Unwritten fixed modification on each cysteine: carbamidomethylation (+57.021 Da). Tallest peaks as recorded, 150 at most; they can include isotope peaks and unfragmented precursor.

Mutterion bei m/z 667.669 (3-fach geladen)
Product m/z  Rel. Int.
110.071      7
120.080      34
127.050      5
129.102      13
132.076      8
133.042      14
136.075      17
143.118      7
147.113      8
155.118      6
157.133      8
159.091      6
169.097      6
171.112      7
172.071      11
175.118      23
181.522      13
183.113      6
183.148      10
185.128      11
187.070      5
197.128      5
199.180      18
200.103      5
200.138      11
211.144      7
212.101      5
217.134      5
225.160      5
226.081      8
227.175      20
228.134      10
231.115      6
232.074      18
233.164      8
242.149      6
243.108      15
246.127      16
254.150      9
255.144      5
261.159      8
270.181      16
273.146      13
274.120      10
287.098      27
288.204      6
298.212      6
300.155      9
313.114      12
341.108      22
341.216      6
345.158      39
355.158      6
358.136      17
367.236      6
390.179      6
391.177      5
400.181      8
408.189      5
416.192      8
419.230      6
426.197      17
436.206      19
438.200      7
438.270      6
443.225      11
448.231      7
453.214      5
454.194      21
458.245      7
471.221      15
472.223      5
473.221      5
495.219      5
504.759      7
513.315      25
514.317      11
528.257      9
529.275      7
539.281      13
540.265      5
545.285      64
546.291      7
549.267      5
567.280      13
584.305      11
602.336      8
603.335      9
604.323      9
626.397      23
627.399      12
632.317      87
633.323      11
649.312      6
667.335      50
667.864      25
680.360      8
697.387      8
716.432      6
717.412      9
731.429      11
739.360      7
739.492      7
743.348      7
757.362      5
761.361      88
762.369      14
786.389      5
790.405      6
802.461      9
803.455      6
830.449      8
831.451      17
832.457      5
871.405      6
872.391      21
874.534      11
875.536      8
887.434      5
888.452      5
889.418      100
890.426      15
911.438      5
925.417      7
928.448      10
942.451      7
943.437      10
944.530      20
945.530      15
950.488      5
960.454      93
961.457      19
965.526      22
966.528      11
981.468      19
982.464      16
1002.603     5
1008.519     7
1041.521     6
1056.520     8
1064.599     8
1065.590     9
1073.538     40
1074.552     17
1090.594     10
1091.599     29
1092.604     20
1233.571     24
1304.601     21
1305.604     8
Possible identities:
#1 GNDALLLACLAQESPCLR (confidence 99%)
PTMs: only the fixed ones
Theoretical neutral mass: 1999.9819 Da
Backbone bonds with an ion: 16 of 17
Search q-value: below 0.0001
Species: Toxoplasma gondii
Precursor neutral mass: 1999.985 Da
Peaks accounted for: y1 +R 175.118; y2 +L 288.204; y3 +C 448.231; y4 +P 545.285; y4++ 273.146; y5 +S 632.317; y6 +E 761.361; y7 +Q 889.418; y8 +A 960.454; y9 +L 1073.538; y10 +C 1233.571; y11 +A 1304.601; b2 +GN 172.071; b3 +D 287.098; b4 +A 358.136; b5 +L 471.221; b6 +L 584.305; b7 +L 697.387; b9 +AC 928.448; y4-NH3 528.257; y6-H2O 743.348; y7-H2O 871.405; y7-NH3 872.391; y7-H2O++ 436.206; y8-H2O 942.451; y8-NH3 943.437; y9-NH3 1056.520; b4-NH3 341.108; b5-H2O 453.214; b5-NH3 454.194; b6-NH3 567.280; b7-NH3 680.360; a5 443.225; internal AL-CO 157.133; internal AL 185.128; internal DA 187.070; internal LL-CO 199.180; internal AQ 200.103; internal LL 227.175; internal AC 232.074; internal CL-CO 246.127; internal CL 274.120; internal ALL 298.212; internal DAL 300.155; internal LAC 345.158; internal LLAC 458.245; imm. C(cam) 133.042; b5 M+1 472.223; y4 M+1 546.291; y5 M+1 633.323; y6 M+1 762.369; y7 M+1 890.426; y8 M+1 961.457; y11 M+1 1305.604
Likely co-fragmented peptide: GLVVYALESLAAK, charge 2, m/z 667.39; its peaks: y1 147.113; b2 171.112; b3 270.181; b7 716.432; y7 731.429; y8 802.461; y9 965.526; y10 1064.599

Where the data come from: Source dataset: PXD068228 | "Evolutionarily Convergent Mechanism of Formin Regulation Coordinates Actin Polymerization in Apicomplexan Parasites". Sampled organism(s): Toxoplasma gondii ME49. Sample conditions: strain: ME49; extract: in-gel tryptic digest. Enzyme used for proteolysis: trypsin. Instrument of acquisition: Orbitrap Eclipse.